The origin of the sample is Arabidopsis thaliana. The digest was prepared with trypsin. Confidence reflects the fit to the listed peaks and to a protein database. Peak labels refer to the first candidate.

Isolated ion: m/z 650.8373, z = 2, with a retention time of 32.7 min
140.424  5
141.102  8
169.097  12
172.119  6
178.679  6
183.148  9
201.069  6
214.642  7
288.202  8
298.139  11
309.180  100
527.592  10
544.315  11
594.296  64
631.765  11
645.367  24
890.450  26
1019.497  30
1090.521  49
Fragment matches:
594.296  y10++
1090.521  y9+
1019.497  y8+
890.450  y7+
645.367  y5+
169.097  int(PA)
544.315  y4+
298.139  int(PAE)
183.148  a2+
288.202  y2+
141.102  int(PA-CO)
Call: LPAENMTQQIR
Conf.: almost certain
Modifications: none; Formula: C54H93N17O18S; Calculated monoisotopic mass: 1299.6605 Da; Intensity explained: 62%; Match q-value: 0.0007; Neutral mass: 1299.660 Da